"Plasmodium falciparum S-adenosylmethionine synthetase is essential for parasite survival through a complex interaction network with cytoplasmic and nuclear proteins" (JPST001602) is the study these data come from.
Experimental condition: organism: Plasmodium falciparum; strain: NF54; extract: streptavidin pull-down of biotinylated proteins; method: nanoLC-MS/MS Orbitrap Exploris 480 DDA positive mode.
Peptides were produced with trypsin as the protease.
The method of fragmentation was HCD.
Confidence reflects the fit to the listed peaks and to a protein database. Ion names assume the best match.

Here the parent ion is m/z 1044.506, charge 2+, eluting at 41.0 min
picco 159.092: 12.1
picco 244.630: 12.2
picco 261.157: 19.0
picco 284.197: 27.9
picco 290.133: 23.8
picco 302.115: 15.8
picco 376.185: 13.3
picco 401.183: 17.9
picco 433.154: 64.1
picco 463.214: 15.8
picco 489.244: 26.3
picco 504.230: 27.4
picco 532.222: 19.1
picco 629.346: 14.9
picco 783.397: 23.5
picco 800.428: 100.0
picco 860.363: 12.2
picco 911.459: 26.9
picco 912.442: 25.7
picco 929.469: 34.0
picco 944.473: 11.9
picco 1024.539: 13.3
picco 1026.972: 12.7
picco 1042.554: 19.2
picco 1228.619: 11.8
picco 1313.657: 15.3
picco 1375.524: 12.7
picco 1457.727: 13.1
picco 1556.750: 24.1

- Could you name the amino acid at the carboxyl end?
  Lysine, i.e. K.

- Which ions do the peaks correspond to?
  imm. W (159.092), y2+ (261.157), a2+ (290.133), internal WD (302.115), internal WDV (401.183), b3+ (433.154), y4+ (489.244), a4+ (504.230), b4+ (532.222), y7-NH3+ (783.397), y7+ (800.428), b7+ (860.363), y8-H2O+ (911.459), y8-NH3+ (912.442), y8+ (929.469), y9-H2O+ (1024.539), y9+ (1042.554), y10+ (1228.619), y13+ (1556.750)

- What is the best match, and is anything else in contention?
  MWDVVDNWLEPTINNNK
Chance of being right: 0.90

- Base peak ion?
  It is y7+ at m/z 800.428: the last 7 residues (PTINNNK), charge 1+.

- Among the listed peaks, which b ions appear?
  b3, b4 and b7.

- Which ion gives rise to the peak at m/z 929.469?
  The ion at m/z 929.469 is y8+, corresponding to the last 8 residues (EPTINNNK), charge 1+.